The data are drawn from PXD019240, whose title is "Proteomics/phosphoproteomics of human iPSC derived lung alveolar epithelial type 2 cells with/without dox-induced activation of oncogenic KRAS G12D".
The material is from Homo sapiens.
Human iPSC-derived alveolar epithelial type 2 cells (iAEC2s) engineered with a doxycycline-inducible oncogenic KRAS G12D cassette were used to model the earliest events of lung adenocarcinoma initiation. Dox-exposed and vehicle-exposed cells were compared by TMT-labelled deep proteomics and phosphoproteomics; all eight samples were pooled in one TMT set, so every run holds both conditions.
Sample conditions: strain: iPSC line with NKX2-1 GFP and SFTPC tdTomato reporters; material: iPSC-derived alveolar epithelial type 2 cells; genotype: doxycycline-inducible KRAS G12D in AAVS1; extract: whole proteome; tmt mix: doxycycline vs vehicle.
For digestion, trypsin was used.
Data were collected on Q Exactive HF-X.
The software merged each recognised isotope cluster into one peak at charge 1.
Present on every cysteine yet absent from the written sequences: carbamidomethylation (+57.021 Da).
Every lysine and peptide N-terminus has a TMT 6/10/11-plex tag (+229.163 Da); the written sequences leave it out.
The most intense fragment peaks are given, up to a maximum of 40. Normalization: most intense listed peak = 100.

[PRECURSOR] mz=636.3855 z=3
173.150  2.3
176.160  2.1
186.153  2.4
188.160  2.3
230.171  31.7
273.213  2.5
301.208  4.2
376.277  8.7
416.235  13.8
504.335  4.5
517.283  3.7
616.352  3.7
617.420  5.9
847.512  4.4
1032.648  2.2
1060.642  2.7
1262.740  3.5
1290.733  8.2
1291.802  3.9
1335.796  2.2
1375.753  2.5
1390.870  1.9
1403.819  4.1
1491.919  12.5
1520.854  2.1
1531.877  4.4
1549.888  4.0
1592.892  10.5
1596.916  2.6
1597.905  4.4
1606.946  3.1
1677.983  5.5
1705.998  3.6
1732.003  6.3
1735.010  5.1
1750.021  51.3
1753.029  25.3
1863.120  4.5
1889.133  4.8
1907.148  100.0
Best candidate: ADTVSKTELQK (prob. 99%)
Mods: only the fixed ones; Formula: C75[13C]12H150N17[15N]3O26; Monoisotopic mass: 1906.1344 Da; Error: +0.2 ppm; Share of listed intensity explained: 62%; Bonds covered: 8 of 10; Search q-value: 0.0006; Protein's organism: Homo sapiens; Precursor neutral mass: 1906.135 Da; Stretches of unproven order: S5-K6, T7-E8
Peaks accounted for: cleaved tag at 230.171 | a1 at 273.213 | b1 at 301.208 | y1 at 376.277 | b2 at 416.235 | y2 at 504.335 | b3 at 517.283 | b4 at 616.352 | y3 at 617.420 | y5 at 847.512 | a6 at 1032.648 | b6 at 1060.642 | a8 at 1262.740 | b8 at 1290.733 | y7 at 1291.802 | y8 at 1390.870 | b9 at 1403.819 | y9 at 1491.919 | b10 at 1531.877 | y10 at 1606.946 | parent at 1907.148